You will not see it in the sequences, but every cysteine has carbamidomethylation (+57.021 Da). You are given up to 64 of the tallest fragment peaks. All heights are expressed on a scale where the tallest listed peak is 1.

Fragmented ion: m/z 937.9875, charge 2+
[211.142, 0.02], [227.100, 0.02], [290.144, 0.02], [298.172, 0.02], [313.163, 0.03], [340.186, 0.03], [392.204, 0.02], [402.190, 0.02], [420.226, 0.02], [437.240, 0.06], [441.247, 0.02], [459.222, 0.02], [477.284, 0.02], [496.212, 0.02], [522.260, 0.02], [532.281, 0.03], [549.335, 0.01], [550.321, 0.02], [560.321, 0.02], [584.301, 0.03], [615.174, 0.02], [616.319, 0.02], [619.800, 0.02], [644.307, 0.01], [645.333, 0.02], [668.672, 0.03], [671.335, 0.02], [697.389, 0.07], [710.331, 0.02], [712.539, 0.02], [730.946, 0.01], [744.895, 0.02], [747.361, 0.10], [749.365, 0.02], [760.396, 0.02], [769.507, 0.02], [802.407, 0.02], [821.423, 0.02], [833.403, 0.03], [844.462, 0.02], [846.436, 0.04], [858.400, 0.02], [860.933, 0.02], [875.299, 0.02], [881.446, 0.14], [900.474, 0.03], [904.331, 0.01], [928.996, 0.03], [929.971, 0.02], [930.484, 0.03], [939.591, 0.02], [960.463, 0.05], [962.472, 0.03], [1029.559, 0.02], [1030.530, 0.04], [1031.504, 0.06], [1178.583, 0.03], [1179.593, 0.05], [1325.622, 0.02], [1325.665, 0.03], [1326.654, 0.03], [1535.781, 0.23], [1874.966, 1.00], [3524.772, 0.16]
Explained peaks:
y2+: 290.144
y4+: 532.281
y6+: 747.361
y7+: 846.436
y8+: 960.463
y9+: 1031.504
y10+: 1178.583
y11+: 1325.665
y13+: 1535.781
y15++: 881.446
b2+: 211.142
b3+: 340.186
b4+: 437.240
b5+: 550.321
b6+: 697.389
b7+: 844.462
b9+: 1029.559
b12-NH3+: 1326.654
parent-H2O++: 928.996
parent+: 1874.966
Candidate sequences:
#1 IPEPLFFANVSQLEDR, 0.99
PTMs: none
Chemical formula: C86H131N21O26
Theoretical neutral mass: 1873.9574 Da
Precursor error: +1.6 ppm
Cleavages seen: 12 of 15
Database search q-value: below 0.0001
Protein match: Probable sulfate permease C320.05 (SPCC320.05, O59782)
Position in protein: 547-562
Organism: Schizosaccharomyces pombe
Residues the ladder does not order: S11-Q12, L13-E14, D15-R16

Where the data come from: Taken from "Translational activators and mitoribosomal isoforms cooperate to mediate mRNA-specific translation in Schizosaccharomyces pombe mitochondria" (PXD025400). Species: Schizosaccharomyces pombe 927. The proteins underwent trypsin digestion. The instrument was timsTOF Pro.